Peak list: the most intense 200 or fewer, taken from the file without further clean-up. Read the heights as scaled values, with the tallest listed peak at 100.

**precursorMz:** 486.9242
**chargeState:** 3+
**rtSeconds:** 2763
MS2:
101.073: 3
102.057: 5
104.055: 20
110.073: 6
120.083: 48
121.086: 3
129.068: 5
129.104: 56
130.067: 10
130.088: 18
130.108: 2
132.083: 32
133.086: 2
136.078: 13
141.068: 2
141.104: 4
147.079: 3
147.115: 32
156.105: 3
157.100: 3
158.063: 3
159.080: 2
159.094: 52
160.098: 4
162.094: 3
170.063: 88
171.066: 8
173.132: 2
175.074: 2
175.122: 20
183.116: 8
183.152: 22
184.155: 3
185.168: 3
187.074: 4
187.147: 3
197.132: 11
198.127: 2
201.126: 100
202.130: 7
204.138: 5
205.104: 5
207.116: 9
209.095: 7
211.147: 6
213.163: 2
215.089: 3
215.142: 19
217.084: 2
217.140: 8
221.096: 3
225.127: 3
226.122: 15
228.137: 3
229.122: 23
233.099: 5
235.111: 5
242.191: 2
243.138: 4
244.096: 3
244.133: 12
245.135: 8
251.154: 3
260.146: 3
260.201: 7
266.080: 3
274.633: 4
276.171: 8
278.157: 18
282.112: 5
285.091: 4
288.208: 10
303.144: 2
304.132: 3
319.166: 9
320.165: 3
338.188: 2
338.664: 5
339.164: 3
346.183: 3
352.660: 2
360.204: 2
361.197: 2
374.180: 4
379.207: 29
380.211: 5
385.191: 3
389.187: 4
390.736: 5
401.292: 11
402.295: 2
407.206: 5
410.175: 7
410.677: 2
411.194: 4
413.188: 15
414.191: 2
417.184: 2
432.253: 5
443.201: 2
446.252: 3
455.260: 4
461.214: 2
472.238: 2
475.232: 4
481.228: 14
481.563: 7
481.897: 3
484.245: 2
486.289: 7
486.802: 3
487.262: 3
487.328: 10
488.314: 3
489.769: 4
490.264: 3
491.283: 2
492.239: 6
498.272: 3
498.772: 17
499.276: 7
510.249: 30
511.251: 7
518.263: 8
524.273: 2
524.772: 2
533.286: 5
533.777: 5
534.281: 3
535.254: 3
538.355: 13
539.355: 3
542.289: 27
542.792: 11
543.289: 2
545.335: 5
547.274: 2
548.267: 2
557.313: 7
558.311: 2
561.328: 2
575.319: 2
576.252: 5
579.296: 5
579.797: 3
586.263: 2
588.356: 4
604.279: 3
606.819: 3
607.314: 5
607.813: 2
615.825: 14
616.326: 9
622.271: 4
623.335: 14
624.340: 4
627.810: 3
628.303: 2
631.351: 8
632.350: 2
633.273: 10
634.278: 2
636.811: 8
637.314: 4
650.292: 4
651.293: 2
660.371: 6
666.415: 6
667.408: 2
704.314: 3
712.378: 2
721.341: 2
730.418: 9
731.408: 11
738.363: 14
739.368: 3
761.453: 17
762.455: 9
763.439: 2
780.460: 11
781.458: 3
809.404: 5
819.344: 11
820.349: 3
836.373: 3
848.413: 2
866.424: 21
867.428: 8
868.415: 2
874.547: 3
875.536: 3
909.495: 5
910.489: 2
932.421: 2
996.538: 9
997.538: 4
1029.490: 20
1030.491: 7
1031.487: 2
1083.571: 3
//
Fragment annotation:
y1 +R 175.122
y2 +I 288.208
y3 +L 401.292
y4 +H 538.355
y5 +Q 666.415
y6 +N 780.460
y6²⁺ 390.736
y7²⁺ +E 455.260
y8 +S 996.538
y8²⁺ 498.772
y9 +S 1083.571
y9²⁺ 542.289
y10²⁺ +F 615.825
b2 +DL 229.122
y6-NH3 763.439
y7-H2O²⁺ 446.252
y8-H2O²⁺ 489.769
y8-NH3²⁺ 490.264
y9-H2O²⁺ 533.286
y9-NH3²⁺ 533.777
y10-H2O²⁺ 606.819
y10-NH3²⁺ 607.314
a2 201.126
imm(Q) 101.073
imm(E) 102.057
imm(H) 110.073
imm(F) 120.083
imm(F) 13C 121.086
a2 13C 202.130
y3 13C 402.295
y8²⁺ 13C 499.276
y9-NH3²⁺ 13C 534.281
y4 13C 539.355
y9²⁺ 13C 542.792
y9²⁺ 13C2 543.289
y10-NH3²⁺ 13C 607.813
y10²⁺ 13C 616.326
y6 13C 781.458
y8 13C 997.538
Best candidate: DLFSSENQHLIR (0.99)
Cleavages seen: 10 of 11
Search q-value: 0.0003
Organism: Brochothrix thermosphacta
Apparently also in the isolation window: WDKYGADLMTMK, 3+, precursor 486.90. Ions: y1 147.115, y2 278.157, y3 379.207, y4 510.249, y5 623.335, b6 721.341, y6 738.363, y7 809.404, b7 836.373, y8 866.424, y9 1029.490

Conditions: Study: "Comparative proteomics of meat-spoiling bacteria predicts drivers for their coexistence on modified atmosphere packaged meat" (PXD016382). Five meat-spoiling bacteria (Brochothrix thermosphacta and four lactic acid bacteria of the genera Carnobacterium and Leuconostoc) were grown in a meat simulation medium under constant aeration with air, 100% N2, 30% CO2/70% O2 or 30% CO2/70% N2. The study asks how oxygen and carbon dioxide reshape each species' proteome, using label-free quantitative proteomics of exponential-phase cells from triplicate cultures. Sample details: material: bacterial cells; medium: meat simulation medium; time: exponential growth phase. Digestion protease: trypsin. Instrument used: Q Exactive HF-X. Fragmentation used: HCD.